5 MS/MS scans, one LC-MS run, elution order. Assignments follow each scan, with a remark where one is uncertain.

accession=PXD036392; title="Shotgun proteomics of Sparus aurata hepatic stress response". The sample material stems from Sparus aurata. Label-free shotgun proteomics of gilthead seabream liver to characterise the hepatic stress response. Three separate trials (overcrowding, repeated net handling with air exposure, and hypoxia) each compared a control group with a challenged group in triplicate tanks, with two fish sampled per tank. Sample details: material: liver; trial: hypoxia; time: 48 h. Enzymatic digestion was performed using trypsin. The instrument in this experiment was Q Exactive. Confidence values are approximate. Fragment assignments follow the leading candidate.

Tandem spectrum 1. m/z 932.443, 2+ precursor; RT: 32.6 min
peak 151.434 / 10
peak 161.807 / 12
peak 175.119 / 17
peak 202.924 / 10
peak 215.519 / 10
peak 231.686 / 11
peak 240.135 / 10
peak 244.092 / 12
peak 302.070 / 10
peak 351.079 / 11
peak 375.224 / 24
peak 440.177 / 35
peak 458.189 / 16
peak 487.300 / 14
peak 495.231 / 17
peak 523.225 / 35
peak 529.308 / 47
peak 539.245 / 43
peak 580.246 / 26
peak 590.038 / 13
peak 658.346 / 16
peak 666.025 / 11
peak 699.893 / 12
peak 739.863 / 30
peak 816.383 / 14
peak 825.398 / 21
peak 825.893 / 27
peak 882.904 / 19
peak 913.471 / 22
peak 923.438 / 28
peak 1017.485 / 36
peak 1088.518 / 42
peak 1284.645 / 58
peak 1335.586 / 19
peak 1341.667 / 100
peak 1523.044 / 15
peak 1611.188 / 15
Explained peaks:
- 1341.667: y13
- 1284.645: y12
- 529.308: y5
- 539.245: b11(2+)
- 1088.518: y10
- 1017.485: y9
- 523.225: b5
- 739.863: y14(2+)
- 923.438: precursor-H2O(2+)
- 825.893: y16(2+) M+1
- 580.246: b6
- 825.398: y16(2+)
- 1335.586: b13
- 882.904: y17(2+)
- 175.119: y1
- 495.231: a5
- 658.346: y6
- 816.383: y16-H2O(2+)
Possible identities:
#1 VN(+0.98)GNHGPVAETEEPVTGR, probability 0.90
#2 VNGN(+0.98)HGPVAETEEPVTGR, probability 0.05
Too few site-determining ions to place the modification firmly.
Protein: Phenylalanine-4-hydroxylase (PAH, A0A671WTF0); Residues: 8-25; Species: Sparus aurata

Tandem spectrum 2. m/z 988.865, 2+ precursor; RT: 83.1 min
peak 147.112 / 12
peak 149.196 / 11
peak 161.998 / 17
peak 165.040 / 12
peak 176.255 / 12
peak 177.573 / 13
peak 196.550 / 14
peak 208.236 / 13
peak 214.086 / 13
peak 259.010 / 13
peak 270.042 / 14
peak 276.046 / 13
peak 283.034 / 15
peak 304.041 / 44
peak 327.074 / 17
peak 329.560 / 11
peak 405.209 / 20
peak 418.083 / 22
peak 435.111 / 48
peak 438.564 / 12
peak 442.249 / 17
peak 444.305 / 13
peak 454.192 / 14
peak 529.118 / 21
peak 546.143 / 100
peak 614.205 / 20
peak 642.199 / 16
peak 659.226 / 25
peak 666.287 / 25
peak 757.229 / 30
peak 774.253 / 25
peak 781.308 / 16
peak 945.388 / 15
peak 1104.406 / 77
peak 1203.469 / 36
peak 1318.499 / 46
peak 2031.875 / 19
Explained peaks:
- 546.143: b4
- 1104.406: y9
- 1318.499: y11
- 304.041: b2
- 1203.469: y10
- 757.229: b6-NH3
- 666.287: y6
- 774.253: b6
- 659.226: b5
- 418.083: b3
- 529.118: b4-NH3
- 405.209: y4
- 642.199: b5-NH3
- 781.308: y7
- 276.046: a2
- 147.112: y1
Possible identities:
#1 C(+39.99)C(+57.02)NQLDVC(+57.02)YDTC(+57.02)GSNK, probability 0.90
Protein: Group XIIB secretory phospholipase A2-like protein (PLA2G12B, A0A671TP37); Residues: 130-145; Species: Sparus aurata

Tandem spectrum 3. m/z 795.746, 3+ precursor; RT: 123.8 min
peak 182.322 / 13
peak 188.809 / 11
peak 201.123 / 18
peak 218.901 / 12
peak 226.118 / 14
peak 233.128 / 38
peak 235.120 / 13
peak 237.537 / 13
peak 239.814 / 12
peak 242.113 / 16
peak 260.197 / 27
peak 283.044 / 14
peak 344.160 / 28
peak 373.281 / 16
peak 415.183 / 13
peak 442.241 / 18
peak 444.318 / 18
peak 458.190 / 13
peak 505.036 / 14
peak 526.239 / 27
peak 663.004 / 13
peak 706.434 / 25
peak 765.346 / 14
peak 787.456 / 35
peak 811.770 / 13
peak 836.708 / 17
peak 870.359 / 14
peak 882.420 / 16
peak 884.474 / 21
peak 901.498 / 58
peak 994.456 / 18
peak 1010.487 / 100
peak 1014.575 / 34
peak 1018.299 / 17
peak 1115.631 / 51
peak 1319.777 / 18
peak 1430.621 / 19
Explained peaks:
- 1010.487: b8
- 901.498: y8
- 1115.631: y10
- 787.456: y7
- 1014.575: y9
- 260.197: y2
- 526.239: int. PQWN
- 884.474: y8-NH3
- 444.318: y4
- 373.281: y3
- 226.118: int. PQ
- 415.183: int. N(+0.98)DIA
- 458.190: int. INN(+0.98)D
- 235.120: int. HP
Possible identities:
#1 VFTHPQWNPYTINN(+0.98)DIALIK, probability 0.80

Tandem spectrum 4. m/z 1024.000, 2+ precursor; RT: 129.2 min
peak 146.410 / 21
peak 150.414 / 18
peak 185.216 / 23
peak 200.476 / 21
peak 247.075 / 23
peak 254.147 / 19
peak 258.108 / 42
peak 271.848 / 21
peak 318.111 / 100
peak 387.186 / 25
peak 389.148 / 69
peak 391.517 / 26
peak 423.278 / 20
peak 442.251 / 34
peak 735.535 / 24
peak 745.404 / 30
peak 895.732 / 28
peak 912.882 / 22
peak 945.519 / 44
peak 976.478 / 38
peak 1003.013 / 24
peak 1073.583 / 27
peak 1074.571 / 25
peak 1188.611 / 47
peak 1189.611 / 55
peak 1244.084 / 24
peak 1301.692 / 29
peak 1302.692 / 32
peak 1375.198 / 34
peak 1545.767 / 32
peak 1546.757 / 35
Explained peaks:
- 318.111: b3
- 389.148: b4
- 1189.611: y10 M+1
- 1188.611: y10
- 945.519: y8
- 258.108: int. DAA
- 1546.757: y13 M+1
- 1302.692: y11 M+1
- 1545.767: y13
- 745.404: y6
- 1301.692: y11
- 1073.583: y9
- 387.186: y3-H2O
- 247.075: b2
Possible identities:
#1 MDAAIEDLN(+0.98)QSLNLLEEK, probability 0.90
#2 MDAAIEDLNQ(+0.98)SLNLLEEK, probability 0.05
Too few site-determining ions to place the modification firmly.
Protein: glutathione transferase (gstt1a, A0A671X715); Residues: 173-190; Species: Sparus aurata

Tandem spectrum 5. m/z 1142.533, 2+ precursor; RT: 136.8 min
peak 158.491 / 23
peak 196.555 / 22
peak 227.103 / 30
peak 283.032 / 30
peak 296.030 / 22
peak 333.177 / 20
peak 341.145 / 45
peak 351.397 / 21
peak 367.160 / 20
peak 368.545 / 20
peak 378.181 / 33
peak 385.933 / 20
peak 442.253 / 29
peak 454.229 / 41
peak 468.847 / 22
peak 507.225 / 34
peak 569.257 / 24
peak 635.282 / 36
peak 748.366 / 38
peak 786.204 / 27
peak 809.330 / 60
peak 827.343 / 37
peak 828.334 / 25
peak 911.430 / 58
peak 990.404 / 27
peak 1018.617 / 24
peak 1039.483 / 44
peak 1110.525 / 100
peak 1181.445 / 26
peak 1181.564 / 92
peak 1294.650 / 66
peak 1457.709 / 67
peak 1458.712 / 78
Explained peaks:
- 1110.525: y9
- 1181.564: y10
- 1458.712: y12 M+1
- 1457.709: y12
- 1294.650: y11
- 809.330: b7-H2O
- 911.430: y7
- 341.145: int. PEN
- 1039.483: y8
- 454.229: int. PENL
- 748.366: y6
- 827.343: b7
- 635.282: y5
- 507.225: y4
- 378.181: y3
- 227.103: int. PE
- 990.404: b8
Possible identities:
#1 EEDPENLYLAAQYLQEC(+57.02)AK, probability 0.90